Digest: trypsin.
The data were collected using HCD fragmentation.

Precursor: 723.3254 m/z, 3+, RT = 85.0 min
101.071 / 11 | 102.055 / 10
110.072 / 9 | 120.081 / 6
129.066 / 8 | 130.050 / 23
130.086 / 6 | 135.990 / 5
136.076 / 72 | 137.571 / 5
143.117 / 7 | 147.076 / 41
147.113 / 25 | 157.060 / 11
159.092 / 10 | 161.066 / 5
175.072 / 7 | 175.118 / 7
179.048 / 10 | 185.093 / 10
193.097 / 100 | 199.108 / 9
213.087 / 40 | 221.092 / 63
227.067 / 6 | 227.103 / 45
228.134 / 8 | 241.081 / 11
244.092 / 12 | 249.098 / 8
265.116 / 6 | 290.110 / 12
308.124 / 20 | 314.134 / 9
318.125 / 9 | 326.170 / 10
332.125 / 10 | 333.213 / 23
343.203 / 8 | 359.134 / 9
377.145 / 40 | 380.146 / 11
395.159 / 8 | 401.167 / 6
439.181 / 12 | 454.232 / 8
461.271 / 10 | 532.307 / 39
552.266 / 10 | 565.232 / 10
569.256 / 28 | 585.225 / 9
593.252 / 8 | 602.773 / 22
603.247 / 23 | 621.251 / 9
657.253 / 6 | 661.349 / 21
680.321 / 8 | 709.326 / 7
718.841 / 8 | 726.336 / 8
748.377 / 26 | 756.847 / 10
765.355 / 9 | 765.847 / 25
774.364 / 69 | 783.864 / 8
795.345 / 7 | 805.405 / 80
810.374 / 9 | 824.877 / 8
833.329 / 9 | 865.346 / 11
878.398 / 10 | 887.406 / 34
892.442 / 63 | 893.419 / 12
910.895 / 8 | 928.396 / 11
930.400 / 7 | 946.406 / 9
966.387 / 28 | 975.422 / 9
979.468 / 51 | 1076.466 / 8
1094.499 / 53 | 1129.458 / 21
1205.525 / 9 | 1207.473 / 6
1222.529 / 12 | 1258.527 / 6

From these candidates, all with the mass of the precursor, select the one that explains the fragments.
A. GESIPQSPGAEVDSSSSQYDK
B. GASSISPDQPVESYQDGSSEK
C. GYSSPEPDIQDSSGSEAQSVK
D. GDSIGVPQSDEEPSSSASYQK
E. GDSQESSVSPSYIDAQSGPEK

(C)

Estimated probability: 99%
Explained peaks: a2 at 193.097, y8 at 805.405, immonium Y at 136.076, y15++ at 774.364, y9 at 892.442, b2 at 221.092, y11 at 1094.499, y10 at 979.468, internal PE at 227.103, internal SS-CO at 147.076, internal PD at 213.087, b4-H2O at 377.145, y5 at 532.307, y17++ at 887.406, internal PDIQD at 569.256, y7 at 748.377, y15-NH3++ at 765.847, y1 at 147.113, y3 at 333.213, b6-H2O at 603.247, y12-H2O++ at 602.773, y6 at 661.349, b3 at 308.124, internal PEPD at 439.181, b3-H2O at 290.110, internal QD at 244.092, b9-H2O at 928.396, immonium Q at 101.071, internal SS-H2O at 157.060, y17-H2O++ at 878.398, immonium E at 102.055, internal PDI at 326.170, y4 at 461.271, internal SP at 185.093, internal PEPDI at 552.266, internal PE-CO at 199.108, b8 at 833.329, y12-NH3 at 1205.525, y15-H2O++ at 765.355, b9 at 946.406, b6 at 621.251, internal SPE at 314.134, internal PEPDIQ at 680.321, internal PDIQ at 454.232, b4 at 395.159, a6 at 593.252, internal SS at 175.072, y1-NH3 at 130.086, b12-H2O at 1258.527, internal SSPE at 401.167